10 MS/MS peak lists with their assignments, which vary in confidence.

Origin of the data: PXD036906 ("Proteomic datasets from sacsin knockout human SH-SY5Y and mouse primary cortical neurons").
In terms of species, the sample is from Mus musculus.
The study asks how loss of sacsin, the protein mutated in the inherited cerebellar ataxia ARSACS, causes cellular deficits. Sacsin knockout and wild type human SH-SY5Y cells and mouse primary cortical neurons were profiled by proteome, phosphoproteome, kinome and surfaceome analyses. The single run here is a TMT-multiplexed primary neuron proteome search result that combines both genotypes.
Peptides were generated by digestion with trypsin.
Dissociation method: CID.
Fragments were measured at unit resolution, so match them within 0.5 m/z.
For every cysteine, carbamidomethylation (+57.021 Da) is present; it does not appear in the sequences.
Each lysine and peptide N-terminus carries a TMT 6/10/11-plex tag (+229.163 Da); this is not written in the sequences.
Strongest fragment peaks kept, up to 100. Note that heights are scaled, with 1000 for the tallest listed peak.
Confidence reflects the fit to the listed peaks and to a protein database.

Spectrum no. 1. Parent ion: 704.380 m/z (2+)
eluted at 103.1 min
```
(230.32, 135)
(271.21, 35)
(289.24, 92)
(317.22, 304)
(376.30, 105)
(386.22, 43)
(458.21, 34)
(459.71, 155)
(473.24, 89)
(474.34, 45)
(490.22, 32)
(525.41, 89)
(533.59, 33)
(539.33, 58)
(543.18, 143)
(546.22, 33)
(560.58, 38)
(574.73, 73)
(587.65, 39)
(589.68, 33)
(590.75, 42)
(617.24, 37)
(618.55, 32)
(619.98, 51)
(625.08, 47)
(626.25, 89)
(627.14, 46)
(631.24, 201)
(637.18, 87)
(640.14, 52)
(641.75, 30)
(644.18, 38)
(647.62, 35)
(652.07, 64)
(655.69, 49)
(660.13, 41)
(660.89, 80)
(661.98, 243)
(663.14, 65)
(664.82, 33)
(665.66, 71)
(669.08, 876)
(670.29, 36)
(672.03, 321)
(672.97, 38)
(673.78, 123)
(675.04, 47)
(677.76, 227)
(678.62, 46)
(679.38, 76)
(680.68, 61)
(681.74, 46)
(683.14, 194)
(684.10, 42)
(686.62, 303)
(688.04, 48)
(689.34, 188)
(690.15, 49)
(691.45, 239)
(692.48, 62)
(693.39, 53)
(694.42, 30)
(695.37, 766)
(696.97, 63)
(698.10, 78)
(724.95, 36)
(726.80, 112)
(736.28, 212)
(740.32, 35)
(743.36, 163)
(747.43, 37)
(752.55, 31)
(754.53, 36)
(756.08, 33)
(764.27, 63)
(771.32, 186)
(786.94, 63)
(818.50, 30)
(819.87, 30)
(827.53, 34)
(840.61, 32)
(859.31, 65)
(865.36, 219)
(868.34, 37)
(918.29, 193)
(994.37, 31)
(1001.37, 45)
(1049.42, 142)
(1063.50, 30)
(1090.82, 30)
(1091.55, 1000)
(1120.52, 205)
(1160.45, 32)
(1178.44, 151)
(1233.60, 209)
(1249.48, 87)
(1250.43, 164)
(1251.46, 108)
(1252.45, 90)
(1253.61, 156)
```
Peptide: SPEEVFMAIR
How sure: very high
Fragment assignments: y9+ at 1091.55, precursor-H2O++ at 695.37, b4+ at 672.03, b1+ at 317.22, y7+ at 865.36, y6+ at 736.28, b9+ at 1233.60, b8+ at 1120.52, b6+ at 918.29, b5+ at 771.32, a5+ at 743.36, b3+ at 543.18, b7+ at 1049.42, a1+ at 289.24, y4-NH3+ at 473.24, y5+ at 637.18, a2+ at 386.22, b4+ M+1 at 672.97, a4+ at 644.18, y4+ at 490.22, y8+ at 994.37

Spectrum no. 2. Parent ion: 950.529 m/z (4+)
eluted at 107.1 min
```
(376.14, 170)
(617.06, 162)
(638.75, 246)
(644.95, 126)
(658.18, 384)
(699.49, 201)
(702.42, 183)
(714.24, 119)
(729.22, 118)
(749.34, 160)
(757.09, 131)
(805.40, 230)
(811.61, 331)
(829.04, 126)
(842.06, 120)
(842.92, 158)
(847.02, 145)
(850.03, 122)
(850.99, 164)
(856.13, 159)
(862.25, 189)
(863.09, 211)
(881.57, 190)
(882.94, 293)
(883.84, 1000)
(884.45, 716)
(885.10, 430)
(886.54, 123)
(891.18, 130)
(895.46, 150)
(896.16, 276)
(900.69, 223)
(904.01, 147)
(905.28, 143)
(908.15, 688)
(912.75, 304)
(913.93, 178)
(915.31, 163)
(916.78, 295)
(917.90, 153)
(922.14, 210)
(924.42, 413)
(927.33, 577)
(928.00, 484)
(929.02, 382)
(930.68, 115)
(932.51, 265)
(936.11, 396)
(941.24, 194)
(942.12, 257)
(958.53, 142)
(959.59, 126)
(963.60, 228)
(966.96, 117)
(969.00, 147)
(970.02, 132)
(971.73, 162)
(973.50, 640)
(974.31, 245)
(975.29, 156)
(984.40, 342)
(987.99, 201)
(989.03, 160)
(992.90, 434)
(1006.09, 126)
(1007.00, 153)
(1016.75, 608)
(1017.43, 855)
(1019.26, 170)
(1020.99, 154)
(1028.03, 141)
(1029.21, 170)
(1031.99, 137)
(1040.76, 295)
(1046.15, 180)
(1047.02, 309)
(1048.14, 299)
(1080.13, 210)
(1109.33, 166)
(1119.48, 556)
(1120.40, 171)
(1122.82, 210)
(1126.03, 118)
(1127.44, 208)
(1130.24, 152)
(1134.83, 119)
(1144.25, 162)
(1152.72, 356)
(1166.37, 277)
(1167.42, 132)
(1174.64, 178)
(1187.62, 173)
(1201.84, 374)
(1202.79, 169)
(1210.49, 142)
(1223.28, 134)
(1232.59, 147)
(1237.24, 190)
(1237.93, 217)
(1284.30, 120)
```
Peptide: TISSAGPLYLPESSSLLSPNPEVVVAVGFPGAGK
How sure: high
Fragment assignments: b18++ at 1017.43, b17++ at 973.50, y17++ at 927.33, b9+ at 1119.48, y5+ at 658.18, y18++ at 984.40, y19++ at 1040.76, y6+ at 805.40, b20++ at 1122.82, b9+ M+1 at 1120.40, y1+ at 376.14, b10+ at 1232.59, y24++ at 1284.30

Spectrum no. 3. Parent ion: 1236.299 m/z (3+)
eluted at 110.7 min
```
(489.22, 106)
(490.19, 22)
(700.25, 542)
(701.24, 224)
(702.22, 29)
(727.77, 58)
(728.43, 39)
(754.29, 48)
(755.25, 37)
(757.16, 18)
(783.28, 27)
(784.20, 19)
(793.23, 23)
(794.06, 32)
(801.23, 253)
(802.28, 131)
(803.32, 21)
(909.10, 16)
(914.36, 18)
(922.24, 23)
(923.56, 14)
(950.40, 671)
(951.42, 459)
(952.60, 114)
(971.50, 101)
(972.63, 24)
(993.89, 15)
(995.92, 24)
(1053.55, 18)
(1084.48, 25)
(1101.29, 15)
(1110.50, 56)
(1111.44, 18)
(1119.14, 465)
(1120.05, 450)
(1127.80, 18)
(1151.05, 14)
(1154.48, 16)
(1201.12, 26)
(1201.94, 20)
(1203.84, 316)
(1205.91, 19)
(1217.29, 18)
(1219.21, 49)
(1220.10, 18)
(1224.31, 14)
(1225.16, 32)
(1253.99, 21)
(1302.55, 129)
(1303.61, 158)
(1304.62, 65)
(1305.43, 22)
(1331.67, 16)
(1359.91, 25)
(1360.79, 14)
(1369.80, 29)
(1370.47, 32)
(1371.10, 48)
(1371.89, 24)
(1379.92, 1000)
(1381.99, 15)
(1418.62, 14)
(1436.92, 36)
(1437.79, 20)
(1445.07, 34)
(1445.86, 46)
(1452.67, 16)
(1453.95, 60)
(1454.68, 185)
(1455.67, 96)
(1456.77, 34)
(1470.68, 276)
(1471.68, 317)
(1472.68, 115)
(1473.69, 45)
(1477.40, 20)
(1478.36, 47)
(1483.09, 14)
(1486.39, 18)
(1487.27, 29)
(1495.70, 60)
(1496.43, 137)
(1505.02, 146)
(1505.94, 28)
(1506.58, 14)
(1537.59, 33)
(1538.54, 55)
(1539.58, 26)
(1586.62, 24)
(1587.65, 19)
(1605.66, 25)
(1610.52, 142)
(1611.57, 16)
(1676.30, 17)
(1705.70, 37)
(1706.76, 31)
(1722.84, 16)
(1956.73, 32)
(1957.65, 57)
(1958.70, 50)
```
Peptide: GAMPPAPVPPGTPAPPGPATMMPDGTLGLTPPTTER
How sure: high
Fragment assignments: b8+ at 950.40, y6+ at 700.25, y22++ at 1119.14, b8+ M+1 at 951.42, b14+ M+1 at 1471.68, b14+ at 1470.68, y7+ at 801.23, y6+ M+1 at 701.24, y14+ at 1454.68, b26-H2O++ or b26-NH3++ at 1303.61, y7+ M+1 at 802.28, b12+ at 1302.55, b3+ at 489.22, y9+ at 971.50, y14+ M+1 at 1455.67, y14++ at 727.77, b6+ at 754.29, y7-H2O+ at 783.28, y10+ at 1084.48, y9+ M+1 at 972.63, b20++ at 995.92, b3+ M+1 at 490.19, y25++ at 1253.99

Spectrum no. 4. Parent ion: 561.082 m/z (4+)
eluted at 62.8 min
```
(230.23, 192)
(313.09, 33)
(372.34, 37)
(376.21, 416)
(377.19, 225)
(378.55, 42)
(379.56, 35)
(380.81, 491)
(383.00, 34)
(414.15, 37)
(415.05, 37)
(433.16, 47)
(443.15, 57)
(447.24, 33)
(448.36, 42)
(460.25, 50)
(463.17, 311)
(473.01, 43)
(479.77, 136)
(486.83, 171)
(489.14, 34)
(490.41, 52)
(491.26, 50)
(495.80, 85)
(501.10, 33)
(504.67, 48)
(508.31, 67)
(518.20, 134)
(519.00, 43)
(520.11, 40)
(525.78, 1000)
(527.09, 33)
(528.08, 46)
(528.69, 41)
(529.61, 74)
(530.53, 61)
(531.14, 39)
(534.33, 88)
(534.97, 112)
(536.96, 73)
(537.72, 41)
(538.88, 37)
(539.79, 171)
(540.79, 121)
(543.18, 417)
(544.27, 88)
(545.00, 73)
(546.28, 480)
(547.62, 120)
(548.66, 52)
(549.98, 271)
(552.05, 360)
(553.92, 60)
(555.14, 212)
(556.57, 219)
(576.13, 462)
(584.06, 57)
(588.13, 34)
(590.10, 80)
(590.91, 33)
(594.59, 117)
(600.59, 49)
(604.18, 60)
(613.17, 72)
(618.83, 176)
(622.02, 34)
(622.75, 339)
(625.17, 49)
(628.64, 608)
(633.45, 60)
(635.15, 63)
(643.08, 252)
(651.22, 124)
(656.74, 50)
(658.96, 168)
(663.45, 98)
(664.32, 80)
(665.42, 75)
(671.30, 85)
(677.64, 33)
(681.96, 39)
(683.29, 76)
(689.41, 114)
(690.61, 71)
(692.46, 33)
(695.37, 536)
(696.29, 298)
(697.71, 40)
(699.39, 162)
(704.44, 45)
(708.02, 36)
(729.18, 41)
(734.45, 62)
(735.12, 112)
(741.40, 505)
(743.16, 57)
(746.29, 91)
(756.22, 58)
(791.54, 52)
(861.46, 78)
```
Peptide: NVTVLAATNRPDRIDK
How sure: very high
Fragment assignments: b12++ at 741.40, y4++ at 380.81, y1+ at 376.21, b15+++ at 622.75, y6++ at 486.83

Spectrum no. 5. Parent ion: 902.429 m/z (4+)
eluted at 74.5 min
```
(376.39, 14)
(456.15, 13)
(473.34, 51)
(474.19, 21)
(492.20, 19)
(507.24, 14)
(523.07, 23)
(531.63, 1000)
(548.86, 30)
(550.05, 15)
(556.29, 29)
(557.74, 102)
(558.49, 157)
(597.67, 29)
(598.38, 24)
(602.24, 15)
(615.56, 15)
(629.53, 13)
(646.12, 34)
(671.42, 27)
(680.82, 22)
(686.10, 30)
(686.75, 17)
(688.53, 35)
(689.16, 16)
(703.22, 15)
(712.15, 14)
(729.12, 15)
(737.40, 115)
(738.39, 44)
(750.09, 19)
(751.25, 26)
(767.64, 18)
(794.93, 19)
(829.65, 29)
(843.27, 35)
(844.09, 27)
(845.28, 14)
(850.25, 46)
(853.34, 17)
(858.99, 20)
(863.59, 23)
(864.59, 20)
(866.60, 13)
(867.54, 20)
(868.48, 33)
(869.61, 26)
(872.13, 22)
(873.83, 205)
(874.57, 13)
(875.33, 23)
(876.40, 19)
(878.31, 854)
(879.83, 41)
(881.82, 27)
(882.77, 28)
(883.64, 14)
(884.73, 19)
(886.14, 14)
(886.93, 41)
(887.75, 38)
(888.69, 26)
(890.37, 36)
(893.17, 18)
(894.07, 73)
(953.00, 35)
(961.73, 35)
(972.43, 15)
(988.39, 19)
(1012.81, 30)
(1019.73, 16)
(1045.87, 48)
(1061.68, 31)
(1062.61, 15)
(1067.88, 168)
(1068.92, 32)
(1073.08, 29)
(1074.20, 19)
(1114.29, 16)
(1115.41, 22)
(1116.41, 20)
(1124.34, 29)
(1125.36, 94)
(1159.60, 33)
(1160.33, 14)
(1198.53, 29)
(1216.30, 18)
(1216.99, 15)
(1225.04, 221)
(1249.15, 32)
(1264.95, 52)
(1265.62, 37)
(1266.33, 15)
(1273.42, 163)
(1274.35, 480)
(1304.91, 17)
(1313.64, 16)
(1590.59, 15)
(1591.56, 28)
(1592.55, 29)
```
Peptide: RVS[Phospho]VCAETFNPDEEEEDNDPRVVHPK
How sure: high
Other candidates: RVSVCAET[Phospho]FNPDEEEEDNDPRVVHPK [very low]
The fragments leave the site open.
Fragment assignments under the best match: y7++ at 531.63, precursor-H3PO4++++ at 878.31, y16++ at 1067.88, b19++ or b20-H3PO4++ at 1273.42, b8-H3PO4++ at 557.74, y2+ at 473.34, y14++ at 961.73, b10-H3PO4++ at 688.53, y7+ at 1061.68, b7++ at 556.29, y2+ M+1 at 474.19, y7+ M+1 at 1062.61

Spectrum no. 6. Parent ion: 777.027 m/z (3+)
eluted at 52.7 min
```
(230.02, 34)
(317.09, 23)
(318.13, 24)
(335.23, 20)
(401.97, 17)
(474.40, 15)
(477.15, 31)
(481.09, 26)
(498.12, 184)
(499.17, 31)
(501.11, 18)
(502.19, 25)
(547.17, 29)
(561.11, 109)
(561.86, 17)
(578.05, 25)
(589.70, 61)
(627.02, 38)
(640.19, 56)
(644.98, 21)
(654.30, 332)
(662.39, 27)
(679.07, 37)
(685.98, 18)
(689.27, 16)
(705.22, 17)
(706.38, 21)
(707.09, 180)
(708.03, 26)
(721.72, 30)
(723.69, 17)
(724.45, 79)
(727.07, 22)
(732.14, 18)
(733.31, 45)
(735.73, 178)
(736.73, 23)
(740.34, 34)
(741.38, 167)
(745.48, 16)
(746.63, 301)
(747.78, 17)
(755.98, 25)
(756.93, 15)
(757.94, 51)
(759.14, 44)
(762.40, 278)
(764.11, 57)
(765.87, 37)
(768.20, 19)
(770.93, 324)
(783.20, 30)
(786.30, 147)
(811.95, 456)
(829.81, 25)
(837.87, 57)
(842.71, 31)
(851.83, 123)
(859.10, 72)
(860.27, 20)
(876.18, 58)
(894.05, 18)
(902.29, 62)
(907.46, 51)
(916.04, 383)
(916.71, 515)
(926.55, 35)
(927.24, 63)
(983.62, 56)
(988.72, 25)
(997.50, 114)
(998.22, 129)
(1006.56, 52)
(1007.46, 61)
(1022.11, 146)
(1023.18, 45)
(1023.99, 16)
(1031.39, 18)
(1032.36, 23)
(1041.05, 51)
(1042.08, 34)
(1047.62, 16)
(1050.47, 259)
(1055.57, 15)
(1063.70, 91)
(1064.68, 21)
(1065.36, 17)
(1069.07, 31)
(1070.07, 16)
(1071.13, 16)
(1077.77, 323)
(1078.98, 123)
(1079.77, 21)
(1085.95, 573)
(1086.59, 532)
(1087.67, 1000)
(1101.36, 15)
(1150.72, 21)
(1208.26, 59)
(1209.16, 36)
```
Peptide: SCTEGKGEYTMEYCR
How sure: very high
Fragment assignments: b12++ at 916.71, y11++ at 811.95, b8++ at 654.30, precursor-H2O+++ at 770.93, b14++ at 1077.77, y3+ at 498.12, b4+ at 707.09, b9++ at 735.73, b10++ at 786.30, y7+ at 1022.11, b11++ at 851.83, b6++ at 561.11, y6+ at 859.10, b7++ at 589.70, y9+ at 1208.26, y12++ at 876.18, b5+ at 764.11, y7+ M+1 at 1023.18, y4+ at 627.02, y9+ M+1 at 1209.16, y3+ M+1 at 499.17, b2+ at 477.15, y10++ at 783.20, b4+ M+1 at 708.03, b3+ at 578.05, b1+ at 317.09, y6+ M+1 at 860.27

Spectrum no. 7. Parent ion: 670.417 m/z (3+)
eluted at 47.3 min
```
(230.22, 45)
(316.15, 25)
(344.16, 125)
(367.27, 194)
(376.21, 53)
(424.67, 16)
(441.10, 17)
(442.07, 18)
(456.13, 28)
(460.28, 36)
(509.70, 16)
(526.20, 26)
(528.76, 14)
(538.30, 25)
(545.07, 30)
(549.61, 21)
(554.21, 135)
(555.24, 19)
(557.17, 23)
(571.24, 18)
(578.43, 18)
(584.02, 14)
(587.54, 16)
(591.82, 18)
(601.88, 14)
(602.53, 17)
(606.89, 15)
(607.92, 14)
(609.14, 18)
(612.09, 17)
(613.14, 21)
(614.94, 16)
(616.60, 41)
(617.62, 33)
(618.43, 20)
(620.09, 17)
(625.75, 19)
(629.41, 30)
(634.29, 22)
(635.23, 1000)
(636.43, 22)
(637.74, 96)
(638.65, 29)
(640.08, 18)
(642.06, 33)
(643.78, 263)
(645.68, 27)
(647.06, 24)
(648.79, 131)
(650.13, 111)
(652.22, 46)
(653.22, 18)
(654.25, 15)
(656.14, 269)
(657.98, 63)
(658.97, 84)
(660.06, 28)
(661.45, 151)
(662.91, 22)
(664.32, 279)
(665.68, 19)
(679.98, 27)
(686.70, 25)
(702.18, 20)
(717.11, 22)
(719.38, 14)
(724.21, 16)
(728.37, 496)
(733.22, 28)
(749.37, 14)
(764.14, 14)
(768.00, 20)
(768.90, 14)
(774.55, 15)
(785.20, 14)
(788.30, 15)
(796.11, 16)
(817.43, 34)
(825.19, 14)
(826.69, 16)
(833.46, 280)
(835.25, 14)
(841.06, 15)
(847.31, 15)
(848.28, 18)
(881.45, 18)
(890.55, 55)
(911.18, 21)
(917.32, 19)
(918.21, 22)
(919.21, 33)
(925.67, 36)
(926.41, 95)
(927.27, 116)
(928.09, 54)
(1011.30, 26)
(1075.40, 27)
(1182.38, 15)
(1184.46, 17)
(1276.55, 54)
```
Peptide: NPLPPSVGVADKK
How sure: very high
Fragment assignments: y10++ at 728.37, y12++ at 833.46, precursor-H2O+++ at 664.32, y2++ at 367.27, b3+ at 554.21, b1+ at 344.16, b11+ at 1276.55, y1+ at 376.21, y4++ at 460.28, y9++ at 679.98, a3+ at 526.20, a1+ at 316.15, y6++ at 538.30, b4-NH3+ at 634.29, b3+ M+1 at 555.24

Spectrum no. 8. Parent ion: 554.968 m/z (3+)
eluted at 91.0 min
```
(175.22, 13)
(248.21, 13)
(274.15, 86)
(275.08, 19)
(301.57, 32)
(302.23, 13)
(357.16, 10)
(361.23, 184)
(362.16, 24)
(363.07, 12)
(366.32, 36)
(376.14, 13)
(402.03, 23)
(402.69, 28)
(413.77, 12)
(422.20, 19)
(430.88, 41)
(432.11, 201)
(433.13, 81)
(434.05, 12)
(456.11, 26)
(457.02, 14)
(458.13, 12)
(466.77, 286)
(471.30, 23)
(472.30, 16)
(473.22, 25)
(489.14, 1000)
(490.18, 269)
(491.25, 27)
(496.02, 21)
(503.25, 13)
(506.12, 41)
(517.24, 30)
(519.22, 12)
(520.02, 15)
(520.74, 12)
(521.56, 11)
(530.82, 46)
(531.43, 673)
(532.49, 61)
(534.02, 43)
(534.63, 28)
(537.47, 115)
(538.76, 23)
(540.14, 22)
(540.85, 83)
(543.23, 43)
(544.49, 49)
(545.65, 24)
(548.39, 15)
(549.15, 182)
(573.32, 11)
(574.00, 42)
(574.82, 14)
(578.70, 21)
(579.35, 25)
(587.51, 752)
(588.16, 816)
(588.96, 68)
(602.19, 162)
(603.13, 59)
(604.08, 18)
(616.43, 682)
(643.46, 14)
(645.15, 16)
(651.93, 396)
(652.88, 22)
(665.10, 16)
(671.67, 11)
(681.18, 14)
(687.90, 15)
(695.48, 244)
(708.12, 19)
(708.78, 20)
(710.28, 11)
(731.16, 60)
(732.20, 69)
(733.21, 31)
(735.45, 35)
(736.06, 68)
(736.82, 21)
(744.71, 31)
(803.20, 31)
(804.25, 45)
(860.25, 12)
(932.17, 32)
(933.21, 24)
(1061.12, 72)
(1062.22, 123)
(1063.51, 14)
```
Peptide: LYPEAEEIGASVR
How sure: very high
Fragment assignments: y5+ at 489.14, b8++ at 588.16, b9++ at 616.43, b7++ at 531.43, b10++ at 651.93, b6++ at 466.77, y5+ M+1 at 490.18, b11++ at 695.48, y4+ at 432.11, y3+ at 361.23, precursor-H2O+++ at 549.15, y6+ at 602.19, y2+ at 274.15, y4+ M+1 at 433.13, b4+ at 732.20, y7+ at 731.16, y10++ at 530.82, b2+ at 506.12, y6++ at 301.57, b12++ at 744.71, b5+ at 803.20, b4+ M+1 at 733.21, y3+ M+1 at 362.16

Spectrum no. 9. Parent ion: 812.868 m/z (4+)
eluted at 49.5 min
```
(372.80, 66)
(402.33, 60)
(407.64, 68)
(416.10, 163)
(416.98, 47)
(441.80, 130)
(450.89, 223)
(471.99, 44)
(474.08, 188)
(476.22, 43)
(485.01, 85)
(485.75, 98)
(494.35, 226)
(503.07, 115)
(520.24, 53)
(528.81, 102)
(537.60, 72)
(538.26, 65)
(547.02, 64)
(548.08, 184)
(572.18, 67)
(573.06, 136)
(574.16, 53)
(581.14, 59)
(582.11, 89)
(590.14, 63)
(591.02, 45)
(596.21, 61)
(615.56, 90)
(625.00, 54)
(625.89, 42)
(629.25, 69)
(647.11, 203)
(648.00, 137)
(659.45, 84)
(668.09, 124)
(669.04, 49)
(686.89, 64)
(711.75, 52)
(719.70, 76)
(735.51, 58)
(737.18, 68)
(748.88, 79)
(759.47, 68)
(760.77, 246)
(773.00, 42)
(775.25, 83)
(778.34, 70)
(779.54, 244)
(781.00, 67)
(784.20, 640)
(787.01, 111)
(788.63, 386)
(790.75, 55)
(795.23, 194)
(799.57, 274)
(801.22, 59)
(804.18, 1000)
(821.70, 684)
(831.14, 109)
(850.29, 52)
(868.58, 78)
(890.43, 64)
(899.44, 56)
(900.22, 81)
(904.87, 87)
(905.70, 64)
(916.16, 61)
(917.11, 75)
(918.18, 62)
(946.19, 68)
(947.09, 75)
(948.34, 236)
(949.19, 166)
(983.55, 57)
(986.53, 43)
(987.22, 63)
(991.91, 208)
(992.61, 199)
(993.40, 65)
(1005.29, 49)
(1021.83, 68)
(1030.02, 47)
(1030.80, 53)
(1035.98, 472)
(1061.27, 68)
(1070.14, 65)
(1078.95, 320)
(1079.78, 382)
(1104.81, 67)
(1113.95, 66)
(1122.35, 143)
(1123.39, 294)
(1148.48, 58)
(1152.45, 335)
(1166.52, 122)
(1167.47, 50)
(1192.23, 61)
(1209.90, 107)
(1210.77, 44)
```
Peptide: ASDSGPSSSSSSSSS[Phospho]PPRTPFPYITCHR
How sure: low
Other candidates: ASDSGPSSSSSSSS[Phospho]SPPRTPFPYITCHR [very low]
The fragments leave the site open.
Fragment assignments under the best match: b15++ or b16-H3PO4++ at 804.18, y13++ at 821.70, precursor-H3PO4++++ at 788.63, b21++ at 1152.45, y18++ or b20++ at 1078.95, y15++ at 948.34, y16++ at 991.91, y19++ at 1122.35, y4+ at 573.06, y21++ at 1209.90, y14++ at 904.87, y4+ M+1 at 574.16

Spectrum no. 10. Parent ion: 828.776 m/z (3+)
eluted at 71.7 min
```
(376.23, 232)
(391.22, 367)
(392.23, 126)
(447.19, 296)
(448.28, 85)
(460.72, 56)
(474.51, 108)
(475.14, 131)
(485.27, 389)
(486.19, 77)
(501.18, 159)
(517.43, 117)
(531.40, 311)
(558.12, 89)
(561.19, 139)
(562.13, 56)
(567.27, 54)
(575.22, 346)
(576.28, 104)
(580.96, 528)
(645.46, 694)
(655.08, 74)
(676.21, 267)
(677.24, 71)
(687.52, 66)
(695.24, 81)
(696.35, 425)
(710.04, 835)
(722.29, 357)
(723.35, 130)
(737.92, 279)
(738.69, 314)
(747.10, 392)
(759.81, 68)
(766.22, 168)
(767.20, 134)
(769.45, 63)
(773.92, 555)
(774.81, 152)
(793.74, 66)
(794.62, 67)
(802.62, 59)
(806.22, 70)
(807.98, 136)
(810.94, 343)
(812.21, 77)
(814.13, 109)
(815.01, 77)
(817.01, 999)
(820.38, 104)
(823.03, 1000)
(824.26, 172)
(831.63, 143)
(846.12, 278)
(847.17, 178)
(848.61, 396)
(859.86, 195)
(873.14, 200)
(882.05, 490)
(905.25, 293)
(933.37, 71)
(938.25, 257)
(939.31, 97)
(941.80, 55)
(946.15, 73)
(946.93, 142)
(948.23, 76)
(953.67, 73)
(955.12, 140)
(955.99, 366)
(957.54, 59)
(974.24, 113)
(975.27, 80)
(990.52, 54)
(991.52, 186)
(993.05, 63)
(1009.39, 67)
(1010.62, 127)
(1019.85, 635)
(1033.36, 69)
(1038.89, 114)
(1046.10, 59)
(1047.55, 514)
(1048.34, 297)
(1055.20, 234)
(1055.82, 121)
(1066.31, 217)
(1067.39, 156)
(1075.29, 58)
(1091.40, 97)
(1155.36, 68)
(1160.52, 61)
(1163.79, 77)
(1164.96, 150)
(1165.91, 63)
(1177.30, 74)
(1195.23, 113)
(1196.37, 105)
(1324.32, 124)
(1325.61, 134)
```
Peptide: RDYGVQLVEEGADTFQAK
How sure: very high
Fragment assignments: b10++ at 710.04, b9++ at 645.46, b16++ at 1019.85, b12++ at 773.92, b8++ at 580.96, b14++ at 882.05, y4+ at 722.29, y3+ at 575.22, b11++ at 738.69, b7++ at 531.40, y2+ at 447.19, y6+ at 938.25, b17++ at 1055.20, y1+ at 376.23, y8+ at 1066.31, y7-H2O+ at 991.52, b2+ at 501.18, y8+ M+1 at 1067.39, b13++ at 831.63, y4+ M+1 at 723.35, b16-H2O++ at 1010.62, b5+ at 820.38, y3+ M+1 at 576.28, y6+ M+1 at 939.31, y2+ M+1 at 448.28, b6+ at 948.23, y7+ at 1009.39, b8+ at 1160.52